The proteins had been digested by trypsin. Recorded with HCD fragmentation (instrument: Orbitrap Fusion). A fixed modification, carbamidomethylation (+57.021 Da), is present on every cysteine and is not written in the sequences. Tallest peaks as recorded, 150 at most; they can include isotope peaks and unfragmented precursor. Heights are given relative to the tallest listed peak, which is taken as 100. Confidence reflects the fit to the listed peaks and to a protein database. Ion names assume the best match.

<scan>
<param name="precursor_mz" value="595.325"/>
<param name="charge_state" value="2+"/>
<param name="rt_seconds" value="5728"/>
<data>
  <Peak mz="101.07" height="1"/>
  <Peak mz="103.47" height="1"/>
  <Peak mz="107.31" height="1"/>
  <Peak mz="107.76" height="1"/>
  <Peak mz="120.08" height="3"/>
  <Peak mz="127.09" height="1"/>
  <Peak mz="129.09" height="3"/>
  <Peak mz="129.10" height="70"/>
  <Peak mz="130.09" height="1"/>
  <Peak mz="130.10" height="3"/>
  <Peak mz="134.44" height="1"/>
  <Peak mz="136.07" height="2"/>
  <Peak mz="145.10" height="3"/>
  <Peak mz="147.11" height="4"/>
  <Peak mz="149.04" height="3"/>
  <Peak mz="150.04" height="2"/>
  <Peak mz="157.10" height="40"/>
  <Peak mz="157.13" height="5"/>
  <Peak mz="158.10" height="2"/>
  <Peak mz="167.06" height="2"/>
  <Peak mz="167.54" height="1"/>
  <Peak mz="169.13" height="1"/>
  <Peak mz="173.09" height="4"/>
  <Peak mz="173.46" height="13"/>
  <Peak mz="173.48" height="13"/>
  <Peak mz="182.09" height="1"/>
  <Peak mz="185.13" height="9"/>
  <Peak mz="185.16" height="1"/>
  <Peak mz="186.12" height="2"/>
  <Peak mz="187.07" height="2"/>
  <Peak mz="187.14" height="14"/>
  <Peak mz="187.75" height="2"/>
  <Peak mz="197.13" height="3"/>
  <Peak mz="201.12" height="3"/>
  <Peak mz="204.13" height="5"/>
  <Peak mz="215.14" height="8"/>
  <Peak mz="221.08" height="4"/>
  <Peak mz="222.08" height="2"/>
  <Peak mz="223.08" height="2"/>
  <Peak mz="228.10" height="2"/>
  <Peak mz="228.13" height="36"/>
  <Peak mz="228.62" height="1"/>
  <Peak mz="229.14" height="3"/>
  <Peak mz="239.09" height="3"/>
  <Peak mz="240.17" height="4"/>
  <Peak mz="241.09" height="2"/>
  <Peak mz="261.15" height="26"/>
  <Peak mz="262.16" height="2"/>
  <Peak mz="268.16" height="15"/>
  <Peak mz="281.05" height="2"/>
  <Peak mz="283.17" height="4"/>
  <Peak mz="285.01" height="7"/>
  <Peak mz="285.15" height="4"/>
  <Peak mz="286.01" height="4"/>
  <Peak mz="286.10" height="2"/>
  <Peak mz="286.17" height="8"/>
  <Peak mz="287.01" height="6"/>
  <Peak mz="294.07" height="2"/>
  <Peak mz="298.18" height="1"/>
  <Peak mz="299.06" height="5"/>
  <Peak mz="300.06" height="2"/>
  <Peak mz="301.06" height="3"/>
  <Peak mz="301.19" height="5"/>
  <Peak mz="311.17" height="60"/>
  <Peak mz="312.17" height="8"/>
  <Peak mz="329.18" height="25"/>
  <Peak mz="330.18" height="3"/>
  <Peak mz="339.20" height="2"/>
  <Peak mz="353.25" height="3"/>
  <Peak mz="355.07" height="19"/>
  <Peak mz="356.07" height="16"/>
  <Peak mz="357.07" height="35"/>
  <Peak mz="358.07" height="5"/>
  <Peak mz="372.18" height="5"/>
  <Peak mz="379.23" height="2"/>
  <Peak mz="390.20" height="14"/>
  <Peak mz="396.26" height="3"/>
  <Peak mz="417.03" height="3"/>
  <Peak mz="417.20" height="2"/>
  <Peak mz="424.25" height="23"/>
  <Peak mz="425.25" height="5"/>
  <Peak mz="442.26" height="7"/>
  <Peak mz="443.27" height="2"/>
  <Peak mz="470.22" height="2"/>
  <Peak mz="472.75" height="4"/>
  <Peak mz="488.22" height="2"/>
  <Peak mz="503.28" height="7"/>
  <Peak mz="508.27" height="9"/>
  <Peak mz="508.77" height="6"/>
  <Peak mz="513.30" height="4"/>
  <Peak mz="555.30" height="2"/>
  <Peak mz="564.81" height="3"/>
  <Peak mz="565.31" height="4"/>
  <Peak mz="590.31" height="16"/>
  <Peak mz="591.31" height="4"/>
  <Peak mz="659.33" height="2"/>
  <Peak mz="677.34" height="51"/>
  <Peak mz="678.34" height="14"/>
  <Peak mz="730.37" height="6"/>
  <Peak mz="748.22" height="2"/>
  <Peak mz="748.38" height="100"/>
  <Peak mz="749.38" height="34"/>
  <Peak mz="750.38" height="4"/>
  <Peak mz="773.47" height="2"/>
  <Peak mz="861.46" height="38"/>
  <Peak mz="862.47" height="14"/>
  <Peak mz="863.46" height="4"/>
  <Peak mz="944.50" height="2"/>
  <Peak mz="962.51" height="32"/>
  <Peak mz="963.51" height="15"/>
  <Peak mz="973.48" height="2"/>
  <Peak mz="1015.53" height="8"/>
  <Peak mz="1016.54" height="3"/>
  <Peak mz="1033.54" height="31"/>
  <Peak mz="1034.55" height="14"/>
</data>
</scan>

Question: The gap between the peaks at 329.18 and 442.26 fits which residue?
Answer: Here the gap is 113.08, a match for leucine or isoleucine (L/I) with its residue mass of 113.08.

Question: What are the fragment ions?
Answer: 147.11 is y1 +K, 204.13 is y2 +G, 261.15 is y3 +G, 390.20 is y4 +E, 503.28 is y5 +L, 590.31 is y6 +S, 677.34 is y7 +S, 748.38 is y8 +A, 861.46 is y9 +L, 962.51 is y10 +T, 1033.54 is y11 +A, 157.10 is b1 +[Carbamyl]-I, 228.13 is b2 +A, 329.18 is b3 +T, 442.26 is b4 +L, 513.30 is b5 +A, 130.09 is y1-NH3, 186.12 is y2-H2O, 372.18 is y4-H2O, 659.33 is y7-H2O, 730.37 is y8-H2O, 944.50 is y10-H2O, 472.75 is y10-H2O 2+, 1015.53 is y11-H2O, 508.27 is y11-H2O 2+, 311.17 is b3-H2O, 424.25 is b4-H2O, 129.10 is a1, 301.19 is a3, 145.10 is int(AT-CO), 157.13 is int(LA-CO), 173.09 is int(AT), 185.13 is int(LA), 187.07 is int(EG), 187.14 is int(TL-CO), 197.13 is int(TL-H2O), 201.12 is int(SL), 215.14 is int(TL), 268.16 is int(ATL-H2O), 286.17 is int(ATL), 417.20 is int(SSLE), 130.10 is a1 iso1, 158.10 is b1 iso1, 229.14 is b2 iso1, 262.16 is y3 iso1, 312.17 is b3-H2O iso1, 330.18 is b3 iso1, 425.25 is b4-H2O iso1, 443.27 is b4 iso1, 508.77 is y11-H2O 2+ iso1, 591.31 is y6 iso1, 678.34 is y7 iso1, 749.38 is y8 iso1, 750.38 is y8 iso2, 862.47 is y9 iso1, 863.46 is y9 iso2, 963.51 is y10 iso1, 1016.54 is y11-H2O iso1, 1034.55 is y11 iso1

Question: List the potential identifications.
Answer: {"[Carbamyl]-IATLASSLEGGK": "90%"}